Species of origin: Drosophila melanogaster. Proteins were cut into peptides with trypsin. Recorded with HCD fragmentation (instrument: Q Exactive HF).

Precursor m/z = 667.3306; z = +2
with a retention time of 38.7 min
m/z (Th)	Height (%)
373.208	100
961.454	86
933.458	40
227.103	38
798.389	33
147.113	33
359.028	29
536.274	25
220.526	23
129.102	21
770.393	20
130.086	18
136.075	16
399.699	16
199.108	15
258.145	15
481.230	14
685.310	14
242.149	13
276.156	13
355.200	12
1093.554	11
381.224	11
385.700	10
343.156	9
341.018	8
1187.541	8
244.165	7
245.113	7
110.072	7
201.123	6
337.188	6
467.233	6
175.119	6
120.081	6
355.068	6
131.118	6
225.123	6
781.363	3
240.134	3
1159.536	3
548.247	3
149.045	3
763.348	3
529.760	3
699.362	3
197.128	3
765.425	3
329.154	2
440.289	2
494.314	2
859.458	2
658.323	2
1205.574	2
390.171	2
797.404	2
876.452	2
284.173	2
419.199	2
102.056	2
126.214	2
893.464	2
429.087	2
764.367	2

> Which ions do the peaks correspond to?
147.113: y(1)+, 276.156: y(2)+, 373.208: y(3)+, 536.274: y(4)+, 419.199: b(3)+, 548.247: b(4)+, 685.310: b(5)+, 343.156: b(5)++, 798.389: b(6)+, 399.699: b(6)++, 961.454: b(7)+, 481.230: b(7)++, 529.760: b(8)++, 1187.541: b(9)+, 129.102: y(1)-H2O+, 130.086: y(1)-NH3+, 258.145: y(2)-H2O+, 355.200: y(3)-H2O+, 781.363: b(6)-NH3+, 770.393: a(6)+, 933.458: a(7)+, 658.323: parent-H2O++, 199.108: int. PE-CO, 227.103: int. PE, 102.056: imm E, 110.072: imm H, 120.081: imm F, 136.075: imm Y

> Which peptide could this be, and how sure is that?
1) FDREHLYPEK [99%]

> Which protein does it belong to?
Short-chain specific acyl-CoA dehydrogenase, mitochondrial (Arc42, Q9VDT1), residues 53 to 62.

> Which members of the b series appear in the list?
b3, b4, b5, b6, b7, b8 and b9.